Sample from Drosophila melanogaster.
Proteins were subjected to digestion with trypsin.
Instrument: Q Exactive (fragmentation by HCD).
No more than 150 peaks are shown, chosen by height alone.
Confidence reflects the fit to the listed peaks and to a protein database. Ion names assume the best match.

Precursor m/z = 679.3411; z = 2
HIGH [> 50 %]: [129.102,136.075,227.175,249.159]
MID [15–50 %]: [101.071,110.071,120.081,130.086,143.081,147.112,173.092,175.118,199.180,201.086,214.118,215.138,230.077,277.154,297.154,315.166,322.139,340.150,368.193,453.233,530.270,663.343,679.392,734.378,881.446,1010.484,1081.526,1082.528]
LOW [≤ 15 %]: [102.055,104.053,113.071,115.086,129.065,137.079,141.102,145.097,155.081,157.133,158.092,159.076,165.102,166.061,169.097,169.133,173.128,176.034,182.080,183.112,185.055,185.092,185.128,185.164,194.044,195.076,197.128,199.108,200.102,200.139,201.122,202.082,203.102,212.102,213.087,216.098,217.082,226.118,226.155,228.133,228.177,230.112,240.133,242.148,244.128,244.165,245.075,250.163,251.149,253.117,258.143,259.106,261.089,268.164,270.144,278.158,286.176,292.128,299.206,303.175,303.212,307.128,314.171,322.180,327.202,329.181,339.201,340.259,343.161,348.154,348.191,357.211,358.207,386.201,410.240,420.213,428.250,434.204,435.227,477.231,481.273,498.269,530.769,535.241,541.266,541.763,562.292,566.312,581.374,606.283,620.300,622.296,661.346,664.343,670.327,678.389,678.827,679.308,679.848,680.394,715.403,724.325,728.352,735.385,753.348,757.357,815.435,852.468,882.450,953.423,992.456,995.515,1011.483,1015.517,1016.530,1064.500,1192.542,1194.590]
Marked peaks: 136.08 = immonium Y; 249.16 = a2+; 129.10 = y1-H2O+; 277.15 = b2+; 1081.53 = y10+; 147.11 = y1+; 120.08 = immonium F; 734.38 = y7+; 881.45 = y8+; 663.34 = y6+; 1082.53 = y10+ 13C; 130.09 = y1-NH3+; 1010.48 = y9+; 102.06 = immonium E; 303.21 = y2+; 562.29 = y5+; 348.19 = b3+; 882.45 = y8+ 13C; 230.11 = internal-ATG; 735.39 = y7+ 13C; 250.16 = a2+ 13C; 348.15 = internal-AEF; 1011.48 = y9+ 13C; 137.08 = immonium Y 13C; 278.16 = b2+ 13C; 541.27 = y10++; 606.28 = b11++; 664.34 = y6+ 13C; 477.23 = b4+; 212.10 = internal-ATG-H2O; 1064.50 = y10-NH3+; 670.33 = precursor-H2O++; 314.17 = internal-LAE; 541.76 = y10++ 13C
Putative IDs:
#1 YLAEFATGSDRK (prob. 99%)
Modified residues: none | Molecular formula: C60H92N16O20 | Theoretical neutral mass: 1356.6674 Da | Precursor error: +0.2 ppm | Intensity explained: 37% | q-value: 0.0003 | Residues whose order the peaks leave open: Y1-L2, G8-D10